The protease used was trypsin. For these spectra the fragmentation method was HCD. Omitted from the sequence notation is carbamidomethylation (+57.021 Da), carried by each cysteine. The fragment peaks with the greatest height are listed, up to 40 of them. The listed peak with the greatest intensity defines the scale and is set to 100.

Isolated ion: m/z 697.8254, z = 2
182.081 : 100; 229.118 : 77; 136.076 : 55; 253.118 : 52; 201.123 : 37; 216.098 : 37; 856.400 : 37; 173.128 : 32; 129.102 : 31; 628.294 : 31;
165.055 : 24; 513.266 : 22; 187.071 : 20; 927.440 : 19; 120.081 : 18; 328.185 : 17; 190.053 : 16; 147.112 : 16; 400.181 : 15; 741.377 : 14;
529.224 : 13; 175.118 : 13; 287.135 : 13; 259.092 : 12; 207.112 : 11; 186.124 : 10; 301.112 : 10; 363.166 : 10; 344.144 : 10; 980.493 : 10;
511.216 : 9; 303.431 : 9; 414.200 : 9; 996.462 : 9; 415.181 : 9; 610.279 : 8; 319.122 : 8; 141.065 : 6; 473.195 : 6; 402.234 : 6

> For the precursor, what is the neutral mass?
Multiplying (m/z − 1.00728) by 2 gives a neutral mass of 1393.636 Da.

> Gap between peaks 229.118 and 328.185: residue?
A difference of 99.067 is observed; it matches valine (V), residue mass 99.068.

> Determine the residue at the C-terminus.
Y (tyrosine).

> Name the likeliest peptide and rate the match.
VEVGQDLDASQAY
ID confidence: 99%

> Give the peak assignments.
182.081 -> y1 | 253.118 -> y2 | 229.118 -> b2 | 328.185 -> b3 | 513.266 -> b5 | 628.294 -> b6 | 741.377 -> b7 | 856.400 -> b8 | 927.440 -> b9 | 363.166 -> y3-H2O | 610.279 -> b6-H2O | 996.462 -> b10-H2O | 201.123 -> a2 | 187.071 -> DA internal | 216.098 -> SQ internal | 287.135 -> ASQ internal | 301.112 -> GQD internal | 344.144 -> DLD internal | 400.181 -> VGQD internal | 414.200 -> EVGQ internal | 415.181 -> DLDA internal | 136.076 -> imm. Y

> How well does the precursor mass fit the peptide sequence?
Taking 697.8253 as the calculated m/z, the error equals +0.1 ppm.

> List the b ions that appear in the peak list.
b2, b3, b5, b6, b7, b8 and b9.